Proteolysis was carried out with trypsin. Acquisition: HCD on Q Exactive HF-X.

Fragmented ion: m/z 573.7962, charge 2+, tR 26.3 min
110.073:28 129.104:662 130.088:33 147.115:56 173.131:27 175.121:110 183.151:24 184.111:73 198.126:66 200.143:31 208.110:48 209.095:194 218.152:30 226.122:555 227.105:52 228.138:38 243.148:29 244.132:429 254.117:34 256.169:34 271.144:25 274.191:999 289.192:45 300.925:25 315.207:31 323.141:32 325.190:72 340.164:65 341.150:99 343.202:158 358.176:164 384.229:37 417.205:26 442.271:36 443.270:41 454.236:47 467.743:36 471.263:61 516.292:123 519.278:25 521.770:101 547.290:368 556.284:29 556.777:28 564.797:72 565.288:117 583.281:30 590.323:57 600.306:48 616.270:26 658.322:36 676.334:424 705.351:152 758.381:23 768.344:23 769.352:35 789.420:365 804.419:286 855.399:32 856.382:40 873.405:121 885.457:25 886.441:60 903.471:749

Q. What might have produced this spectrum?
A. DKNLEGTDVR - very strong, 99%

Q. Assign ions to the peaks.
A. 175.121 is y1, 200.143 is int NL-CO, 226.122 is b2-H2O, 227.105 is b2-NH3, 228.138 is int NL, 243.148 is int KN, 244.132 is b2, 274.191 is y2, 340.164 is b3-H2O, 341.150 is b3-NH3, 358.176 is b3, 443.270 is a4, 454.236 is b4-NH3, 471.263 is b4, 547.290 is y5, 564.797 is prec-H2O^2, 565.288 is prec-NH3^2, 583.281 is b5-NH3, 600.306 is b5, 658.322 is y6-H2O, 676.334 is y6, 758.381 is b7, 789.420 is y7, 855.399 is b8-H2O, 856.382 is b8-NH3, 873.405 is b8, 885.457 is y8-H2O, 886.441 is y8-NH3, 903.471 is y8

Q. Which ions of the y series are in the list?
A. y1, y2, y5, y6, y7 and y8.

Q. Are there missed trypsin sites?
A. After K2; 1 in total.

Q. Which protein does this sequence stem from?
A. DNA topoisomerase 4 subunit B (parE, A0ABS7V3Y2, Leuconostoc gelidum), residues 309 to 318; the same sequence is also encoded elsewhere (other genes: 1).

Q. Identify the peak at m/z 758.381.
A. m/z 758.381 is b7: the first 7 residues (DKNLEGT), charge 1+.